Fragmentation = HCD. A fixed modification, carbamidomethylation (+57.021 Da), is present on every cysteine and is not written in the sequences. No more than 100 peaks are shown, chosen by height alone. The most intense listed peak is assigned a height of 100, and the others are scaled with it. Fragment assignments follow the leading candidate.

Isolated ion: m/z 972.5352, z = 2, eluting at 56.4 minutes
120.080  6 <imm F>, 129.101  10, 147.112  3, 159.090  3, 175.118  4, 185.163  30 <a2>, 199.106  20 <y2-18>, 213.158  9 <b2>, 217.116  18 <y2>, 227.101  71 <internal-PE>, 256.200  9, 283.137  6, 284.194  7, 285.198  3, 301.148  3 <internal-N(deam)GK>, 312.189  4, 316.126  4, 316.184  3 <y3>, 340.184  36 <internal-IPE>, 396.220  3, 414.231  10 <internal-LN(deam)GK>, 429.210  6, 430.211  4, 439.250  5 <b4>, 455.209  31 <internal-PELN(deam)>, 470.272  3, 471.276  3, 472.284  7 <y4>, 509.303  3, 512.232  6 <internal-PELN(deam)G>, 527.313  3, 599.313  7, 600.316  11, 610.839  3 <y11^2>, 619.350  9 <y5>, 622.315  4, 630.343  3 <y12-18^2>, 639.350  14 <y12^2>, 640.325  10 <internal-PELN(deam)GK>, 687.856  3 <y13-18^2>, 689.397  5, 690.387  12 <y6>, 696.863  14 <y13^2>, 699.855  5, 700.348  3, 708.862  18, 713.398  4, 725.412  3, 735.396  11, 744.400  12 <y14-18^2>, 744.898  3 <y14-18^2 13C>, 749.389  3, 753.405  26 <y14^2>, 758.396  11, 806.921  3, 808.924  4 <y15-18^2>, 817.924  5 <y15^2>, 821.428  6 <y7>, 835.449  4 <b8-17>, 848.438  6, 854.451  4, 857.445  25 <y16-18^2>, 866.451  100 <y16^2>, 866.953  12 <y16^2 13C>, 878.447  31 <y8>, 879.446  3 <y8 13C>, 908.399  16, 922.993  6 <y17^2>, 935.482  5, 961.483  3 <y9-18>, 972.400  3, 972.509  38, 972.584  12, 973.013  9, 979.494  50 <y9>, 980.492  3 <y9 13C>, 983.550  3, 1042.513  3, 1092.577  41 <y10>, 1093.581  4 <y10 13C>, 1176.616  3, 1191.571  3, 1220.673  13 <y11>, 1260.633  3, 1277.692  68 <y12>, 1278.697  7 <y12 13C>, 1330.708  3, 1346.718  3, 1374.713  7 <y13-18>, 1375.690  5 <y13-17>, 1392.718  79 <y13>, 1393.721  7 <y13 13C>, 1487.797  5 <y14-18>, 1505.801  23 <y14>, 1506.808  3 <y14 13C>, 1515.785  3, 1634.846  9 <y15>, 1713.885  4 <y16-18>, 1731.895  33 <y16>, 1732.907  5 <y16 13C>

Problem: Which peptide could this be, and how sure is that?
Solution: VIPELN(deam)GKLTGMAFRVPT
Posterior probability: 99%

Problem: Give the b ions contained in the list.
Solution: b2 and b4.

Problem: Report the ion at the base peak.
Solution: At m/z 866.451 the ion is y16^2, which denotes the last 16 residues (PELNGKLTGMAFRVPT), charge 2+.

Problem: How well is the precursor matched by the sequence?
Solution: From the calculated m/z, 972.5348, an error of +0.4 ppm follows.

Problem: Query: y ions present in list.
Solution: y2, y3, y4, y5, y6, y7, y8, y9, y10, y11, y12, y13, y14, y15, y16 and y17.